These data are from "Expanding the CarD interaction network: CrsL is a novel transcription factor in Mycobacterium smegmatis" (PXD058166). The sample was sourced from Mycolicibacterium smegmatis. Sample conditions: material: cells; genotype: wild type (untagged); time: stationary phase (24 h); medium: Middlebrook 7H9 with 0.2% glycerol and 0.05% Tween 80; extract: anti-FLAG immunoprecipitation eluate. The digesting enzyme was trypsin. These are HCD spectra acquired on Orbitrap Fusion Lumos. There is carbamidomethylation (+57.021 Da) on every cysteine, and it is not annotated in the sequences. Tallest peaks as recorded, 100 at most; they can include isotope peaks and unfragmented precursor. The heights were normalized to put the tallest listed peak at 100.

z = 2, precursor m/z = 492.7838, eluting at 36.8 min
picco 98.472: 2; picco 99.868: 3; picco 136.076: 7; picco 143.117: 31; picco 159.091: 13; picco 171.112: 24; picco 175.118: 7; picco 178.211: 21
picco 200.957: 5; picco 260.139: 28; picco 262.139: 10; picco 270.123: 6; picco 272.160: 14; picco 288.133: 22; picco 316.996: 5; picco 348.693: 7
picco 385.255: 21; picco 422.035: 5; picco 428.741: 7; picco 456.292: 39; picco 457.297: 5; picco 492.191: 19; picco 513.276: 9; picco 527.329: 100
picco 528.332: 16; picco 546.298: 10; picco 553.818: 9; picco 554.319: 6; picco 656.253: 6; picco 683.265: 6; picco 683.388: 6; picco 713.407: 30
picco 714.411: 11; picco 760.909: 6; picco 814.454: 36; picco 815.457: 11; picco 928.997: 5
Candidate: AVTWAAPLR
P(correct): 0.99
PTMs: none; Chemical formula: C46H73N13O11; Theoretical neutral mass: 983.5553 Da; Precursor mass error: -2.2 ppm; Share of listed intensity explained: 74%; Bond coverage: 6 of 8; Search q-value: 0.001; Protein's organism: Mycolicibacterium smegmatis; Precursor neutral mass: 983.553 Da; Residues the ladder does not order: A1-V2, P7-L8
Identified fragments:
- a2, 143.117
- imm(W), 159.091
- b2, 171.112
- y1, 175.118
- internal TW-CO, 260.139
- internal TW-H2O, 270.123
- b3, 272.160
- internal TW, 288.133
- y6-NH3²⁺, 348.693
- y3, 385.255
- y4, 456.292
- y4 13C, 457.297
- y5, 527.329
- y5 13C, 528.332
- y6, 713.407
- y6 13C, 714.411
- y7, 814.454
- y7 13C, 815.457